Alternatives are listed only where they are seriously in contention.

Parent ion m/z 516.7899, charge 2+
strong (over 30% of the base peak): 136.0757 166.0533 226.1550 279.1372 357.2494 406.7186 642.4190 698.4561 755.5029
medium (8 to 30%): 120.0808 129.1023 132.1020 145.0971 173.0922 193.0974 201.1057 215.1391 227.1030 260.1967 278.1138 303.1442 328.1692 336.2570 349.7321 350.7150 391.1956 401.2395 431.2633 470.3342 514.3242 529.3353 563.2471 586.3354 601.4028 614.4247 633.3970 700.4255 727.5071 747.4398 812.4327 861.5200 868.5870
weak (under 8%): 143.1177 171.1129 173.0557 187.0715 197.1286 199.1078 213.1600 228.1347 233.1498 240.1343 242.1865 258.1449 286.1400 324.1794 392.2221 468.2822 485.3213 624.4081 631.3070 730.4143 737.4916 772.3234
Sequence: DGLNYIPKI, probability 99%
Chemical formula: C48H77N11O14; Intensity explained: 25%; Bond coverage: 7 of 8; Observed mass: 1031.565 Da
Fragment ions: y1 at 132.1020; y2 at 260.1967; y3 at 357.2494; y4 at 470.3342; y5 at 633.3970; y6 at 747.4398; b2 at 173.0557; b3 at 286.1400; b5 at 563.2471; y2-H2O at 242.1865; y6-NH3 at 730.4143; a3 at 258.1449; LNY internal at 391.1956; Y immonium at 136.0757

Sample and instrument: Species: Homo sapiens. The sample: extract: HLA-I bound peptides (immunoprecipitation). The workflow contained no protease digestion step. The measurements used Orbitrap Fusion Lumos as the mass spectrometer and HCD for fragmentation.